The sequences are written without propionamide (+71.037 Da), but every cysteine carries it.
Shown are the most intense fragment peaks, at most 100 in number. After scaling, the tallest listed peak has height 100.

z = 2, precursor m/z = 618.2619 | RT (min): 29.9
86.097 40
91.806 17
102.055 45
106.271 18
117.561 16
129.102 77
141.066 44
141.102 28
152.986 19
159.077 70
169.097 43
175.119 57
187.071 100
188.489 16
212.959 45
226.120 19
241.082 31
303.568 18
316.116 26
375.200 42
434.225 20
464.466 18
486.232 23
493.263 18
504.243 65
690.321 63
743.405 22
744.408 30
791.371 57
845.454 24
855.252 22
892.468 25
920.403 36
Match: GEEETWEAER (almost certain)
Calculated mass: 1234.5102 Da
Precursor mass error: -0.8 ppm
Cleavages seen: 7 of 9
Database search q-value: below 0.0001
Protein: Paralemmin 3 (PALM3, A0A3Q1LZW1)
Taxon: Bos taurus
Precursor neutral mass: 1234.509 Da
Stretches of unproven order: G1-E2, A8-E9
Assignments:
immonium E: 102.055
a2: 159.077
y1: 175.119
b2: 187.071
b3: 316.116
y3: 375.200
y4-H2O: 486.232
y4: 504.243
y5: 690.321
y6: 791.371

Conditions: Species: Bos taurus. The sample: strain: German Holstein; material: kidney cortex and medulla; medium: total mixed ration, 15% crude protein. The peptides come from proteins digested with trypsin. MS used: Q Exactive HF.